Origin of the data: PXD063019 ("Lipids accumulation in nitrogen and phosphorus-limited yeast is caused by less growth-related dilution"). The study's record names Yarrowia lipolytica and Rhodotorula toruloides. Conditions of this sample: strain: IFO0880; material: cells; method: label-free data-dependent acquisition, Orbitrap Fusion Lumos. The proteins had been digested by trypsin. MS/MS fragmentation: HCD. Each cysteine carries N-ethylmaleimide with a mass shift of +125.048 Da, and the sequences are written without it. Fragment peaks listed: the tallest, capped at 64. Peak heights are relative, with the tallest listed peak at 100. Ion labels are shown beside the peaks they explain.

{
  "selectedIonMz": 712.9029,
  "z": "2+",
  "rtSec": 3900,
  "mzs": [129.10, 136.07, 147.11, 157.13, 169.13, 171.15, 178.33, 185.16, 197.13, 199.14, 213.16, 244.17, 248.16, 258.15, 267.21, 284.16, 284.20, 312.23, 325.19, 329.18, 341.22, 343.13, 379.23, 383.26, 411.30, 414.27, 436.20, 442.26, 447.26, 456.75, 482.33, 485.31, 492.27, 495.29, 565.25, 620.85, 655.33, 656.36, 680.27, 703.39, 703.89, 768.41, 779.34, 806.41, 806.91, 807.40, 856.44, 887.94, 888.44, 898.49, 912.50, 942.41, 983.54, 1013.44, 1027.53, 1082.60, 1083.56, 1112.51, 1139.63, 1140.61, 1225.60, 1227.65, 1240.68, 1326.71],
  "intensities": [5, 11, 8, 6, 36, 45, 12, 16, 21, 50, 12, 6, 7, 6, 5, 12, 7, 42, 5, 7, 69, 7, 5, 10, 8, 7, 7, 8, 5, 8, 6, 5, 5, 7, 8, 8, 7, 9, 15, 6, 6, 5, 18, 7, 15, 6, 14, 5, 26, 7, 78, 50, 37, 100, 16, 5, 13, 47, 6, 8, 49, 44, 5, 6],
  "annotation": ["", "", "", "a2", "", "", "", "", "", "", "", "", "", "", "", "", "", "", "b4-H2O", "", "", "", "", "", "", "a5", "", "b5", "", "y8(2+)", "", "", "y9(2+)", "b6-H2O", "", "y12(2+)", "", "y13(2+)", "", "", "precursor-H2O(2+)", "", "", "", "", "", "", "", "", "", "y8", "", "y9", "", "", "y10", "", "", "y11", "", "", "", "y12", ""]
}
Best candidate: LATGVAPGSIFVHR (high, 90%)
Calculated monoisotopic mass: 1423.7936 Da
Precursor error: -1.6 ppm
Bonds covered: 6 of 13
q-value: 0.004
Neutral mass: 1423.791 Da
Peptide ends: one end was not made by the enzyme
Order not shown by the fragments: P7-R14